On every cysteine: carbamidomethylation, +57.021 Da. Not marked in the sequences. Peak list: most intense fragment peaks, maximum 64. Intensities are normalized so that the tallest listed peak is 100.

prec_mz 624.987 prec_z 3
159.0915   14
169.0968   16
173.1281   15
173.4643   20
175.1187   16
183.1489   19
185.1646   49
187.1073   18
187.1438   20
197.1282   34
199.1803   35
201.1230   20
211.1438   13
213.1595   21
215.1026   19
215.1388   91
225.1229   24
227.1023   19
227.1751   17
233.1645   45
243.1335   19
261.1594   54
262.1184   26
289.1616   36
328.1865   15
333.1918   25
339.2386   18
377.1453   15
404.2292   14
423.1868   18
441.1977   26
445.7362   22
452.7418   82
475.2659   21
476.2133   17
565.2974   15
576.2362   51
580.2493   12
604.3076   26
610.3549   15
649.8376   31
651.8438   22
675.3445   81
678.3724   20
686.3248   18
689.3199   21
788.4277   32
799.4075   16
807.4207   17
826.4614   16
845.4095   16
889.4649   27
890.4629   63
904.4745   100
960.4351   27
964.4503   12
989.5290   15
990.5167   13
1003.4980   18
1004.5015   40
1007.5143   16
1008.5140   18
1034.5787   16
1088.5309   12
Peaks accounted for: y1 +R = 175.1187 | y2 +N = 289.1616 | y5 +GDD = 576.2362 | y6 +I = 689.3199 | y8 +GV = 845.4095 | y9 +N(+0.98) = 960.4351 | y10 +K = 1088.5309 | y12(2+) +PI = 649.8376 | b2 +VD = 215.1026 | b4 +FN = 476.2133 | a2 = 187.1073
Leading candidate: VDFNVPIKN(+0.98)GVIGDDNR [0.99]
Mods: deamidation on N9
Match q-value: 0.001
Stretches of unproven order: V1-D2, F3-N4, P6-I7, G10-V11, G13-D15

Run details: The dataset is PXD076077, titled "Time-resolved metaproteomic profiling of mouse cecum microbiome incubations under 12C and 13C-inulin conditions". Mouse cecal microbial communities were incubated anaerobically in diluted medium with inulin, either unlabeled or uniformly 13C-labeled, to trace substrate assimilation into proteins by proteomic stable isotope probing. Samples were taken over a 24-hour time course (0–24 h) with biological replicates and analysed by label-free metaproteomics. The protease here was trypsin. Which instrument and fragmentation? Orbitrap Fusion and HCD.